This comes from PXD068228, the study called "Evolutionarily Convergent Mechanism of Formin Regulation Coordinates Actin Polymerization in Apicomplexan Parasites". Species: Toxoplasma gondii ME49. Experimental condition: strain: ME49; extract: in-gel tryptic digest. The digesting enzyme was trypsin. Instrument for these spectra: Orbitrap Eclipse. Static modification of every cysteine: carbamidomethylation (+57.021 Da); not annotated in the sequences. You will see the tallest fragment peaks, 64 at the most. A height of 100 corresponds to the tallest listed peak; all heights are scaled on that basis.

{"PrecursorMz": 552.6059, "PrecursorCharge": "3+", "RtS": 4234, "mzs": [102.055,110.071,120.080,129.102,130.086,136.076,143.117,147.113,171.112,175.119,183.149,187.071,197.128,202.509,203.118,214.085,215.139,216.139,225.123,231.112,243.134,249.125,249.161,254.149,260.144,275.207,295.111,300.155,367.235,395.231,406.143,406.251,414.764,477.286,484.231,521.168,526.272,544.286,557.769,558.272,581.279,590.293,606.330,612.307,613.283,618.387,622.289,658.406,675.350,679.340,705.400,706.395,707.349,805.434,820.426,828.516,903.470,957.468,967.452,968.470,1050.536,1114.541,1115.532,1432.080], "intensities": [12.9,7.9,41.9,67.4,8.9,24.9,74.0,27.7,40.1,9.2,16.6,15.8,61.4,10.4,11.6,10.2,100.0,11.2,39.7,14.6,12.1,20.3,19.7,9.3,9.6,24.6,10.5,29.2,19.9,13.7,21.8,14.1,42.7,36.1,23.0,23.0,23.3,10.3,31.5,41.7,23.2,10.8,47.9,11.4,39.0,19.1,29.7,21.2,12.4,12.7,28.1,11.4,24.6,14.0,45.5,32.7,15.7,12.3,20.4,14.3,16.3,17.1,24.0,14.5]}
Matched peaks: 147.113 [y1 +K] | 275.207 [y2 +K] | 406.251 [y3 +M] | 477.286 [y4 +A] | 606.330 [y5 +E] | 705.400 [y6 +V] | 820.426 [y7 +D] | 967.452 [y8 +M[Oxidation]] | 484.231 [y8²⁺] | 1114.541 [y9 +F] | 557.769 [y9²⁺] | 622.289 [y10²⁺ +E] | 707.349 [y12²⁺ +GL] | 243.134 [b2 +EL] | 300.155 [b3 +G] | 129.102 [y1-H2O] | 130.086 [y1-NH3] | 1050.536 [y9-CH4SO] | 590.293 [y10-CH4SO²⁺] | 613.283 [y10-H2O²⁺] | 225.123 [b2-H2O] | 395.231 [b4-H2O] | 1115.532 [b10-CH4SO] | 102.055 [a1] | 215.139 [a2] | 143.117 [LG-CO internal] | 171.112 [LG internal] | 260.144 [MK internal] | 295.111 [FM[Oxidation] internal] | 120.080 [immonium F] | 558.272 [y9²⁺+i]
Candidate sequences:
- ELGLEFM[Oxidation]DVEAMKK (very strong, 99%)
PTMs: oxidation on M7
Molecular formula: C72H118N16O24S2
Bond coverage: 12 of 13
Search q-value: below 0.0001
From protein: Ribosomal protein (RPL10A, A0A125YJN7)
Residues: 78-91
Species: Toxoplasma gondii
Measured neutral mass: 1654.796 Da